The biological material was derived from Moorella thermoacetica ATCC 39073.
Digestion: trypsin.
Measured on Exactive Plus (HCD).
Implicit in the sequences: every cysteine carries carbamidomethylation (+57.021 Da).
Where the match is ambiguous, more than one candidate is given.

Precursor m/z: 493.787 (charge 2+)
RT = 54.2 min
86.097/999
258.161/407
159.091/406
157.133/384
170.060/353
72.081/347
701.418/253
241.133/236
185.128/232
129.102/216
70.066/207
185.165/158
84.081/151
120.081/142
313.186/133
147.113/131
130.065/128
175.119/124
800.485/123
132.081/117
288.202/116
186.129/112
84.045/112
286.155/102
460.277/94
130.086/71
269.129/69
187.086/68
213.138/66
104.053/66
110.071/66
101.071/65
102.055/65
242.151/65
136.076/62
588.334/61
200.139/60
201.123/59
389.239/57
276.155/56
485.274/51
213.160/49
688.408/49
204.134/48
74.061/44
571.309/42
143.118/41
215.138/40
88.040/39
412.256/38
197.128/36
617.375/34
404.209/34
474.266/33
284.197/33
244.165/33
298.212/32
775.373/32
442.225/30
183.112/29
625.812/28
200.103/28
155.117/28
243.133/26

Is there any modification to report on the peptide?
No.

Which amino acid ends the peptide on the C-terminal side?
Lysine, K.

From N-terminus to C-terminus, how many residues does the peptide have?
A total of 8 residues.

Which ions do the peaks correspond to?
[(147.113, "y1 +K"), (276.155, "y2 +E"), (389.239, "y3 +L"), (460.277, "y4 +A"), (588.334, "y5 +Q"), (701.418, "y6 +I"), (800.485, "y7 +V"), (286.155, "b2 +WV"), (129.102, "y1-H2O"), (130.086, "y1-NH3"), (571.309, "y5-NH3"), (258.161, "a2"), (485.274, "precursor-NH3 2+"), (157.133, "internal-AL-CO"), (185.128, "internal-AL"), (185.165, "internal-VI-CO"), (200.103, "internal-QA"), (213.160, "internal-VI"), (215.138, "internal-LE-CO"), (242.151, "internal-IQ"), (243.133, "internal-LE"), (313.186, "internal-IQA"), (412.256, "internal-VIQA"), (72.081, "immonium V"), (84.045, "immonium E-H2O"), (84.081, "immonium K-NH3"), (86.097, "immonium L/I"), (101.071, "immonium Q"), (102.055, "immonium E"), (159.091, "immonium W")]

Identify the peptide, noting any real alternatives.
WVIQALEK
Probability: 99%

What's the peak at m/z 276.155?
The peak at m/z 276.155 comes from y2, that is, the last 2 residues (EK), charge 1+.

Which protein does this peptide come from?
Porphobilinogen deaminase (hemC, Q2RJ26), residues 20 to 27 (not unique: other genes encoding it, 1).

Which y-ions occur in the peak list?
y1, y2, y3, y4, y5, y6 and y7.